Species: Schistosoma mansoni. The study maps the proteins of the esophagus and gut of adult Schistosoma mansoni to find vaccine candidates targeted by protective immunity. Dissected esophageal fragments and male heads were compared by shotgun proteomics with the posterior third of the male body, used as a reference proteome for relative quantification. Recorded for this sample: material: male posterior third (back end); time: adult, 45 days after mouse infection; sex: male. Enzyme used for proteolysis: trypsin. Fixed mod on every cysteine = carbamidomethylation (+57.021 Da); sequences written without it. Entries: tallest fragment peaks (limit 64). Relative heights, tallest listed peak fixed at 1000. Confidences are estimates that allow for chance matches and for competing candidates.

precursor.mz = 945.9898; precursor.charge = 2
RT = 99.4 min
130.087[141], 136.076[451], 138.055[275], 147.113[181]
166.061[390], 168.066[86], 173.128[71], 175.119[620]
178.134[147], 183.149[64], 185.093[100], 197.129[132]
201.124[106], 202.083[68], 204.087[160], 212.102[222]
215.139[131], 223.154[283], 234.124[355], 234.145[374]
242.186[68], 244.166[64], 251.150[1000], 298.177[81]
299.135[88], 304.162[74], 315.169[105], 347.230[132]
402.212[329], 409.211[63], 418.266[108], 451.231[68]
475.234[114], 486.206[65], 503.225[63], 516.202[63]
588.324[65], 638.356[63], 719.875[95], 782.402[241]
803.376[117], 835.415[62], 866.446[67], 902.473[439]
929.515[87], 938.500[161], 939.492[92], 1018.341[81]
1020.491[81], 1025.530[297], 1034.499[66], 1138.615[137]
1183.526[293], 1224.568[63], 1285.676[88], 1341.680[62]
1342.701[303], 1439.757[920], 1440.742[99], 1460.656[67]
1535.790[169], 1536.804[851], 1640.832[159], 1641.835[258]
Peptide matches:
1) LHPNSGFLSGVGSGYAISK (high, 99%)
Error: +0.8 ppm; Matched intensity: 38%; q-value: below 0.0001; Neutral mass: 1889.965 Da
Peak annotations:
| m/z | ion |
|---|---|
| 251.150 | b(2)+ |
| 136.076 | imm(Y) |
| 234.145 | y(2)+ |
| 1342.701 | y(14)+ |
| 1025.530 | y(11)+ |
| 223.154 | a(2)+ |
| 1641.835 | y(17)+ iso1 |
| 782.402 | y(8)+ |
| 147.113 | y(1)+ |
| 938.500 | y(10)+ |
| 1640.832 | y(17)+ |
| 130.087 | y(1)-NH3+ |
| 1138.615 | y(12)+ |
| 347.230 | y(3)+ |
| 418.266 | y(4)+ |
| 1285.676 | y(13)+ |
| 299.135 | PNS internal |
| 202.083 | GSG internal |
| 866.446 | b(8)+ |
| 503.225 | PNSGF internal |
| 638.356 | y(6)+ |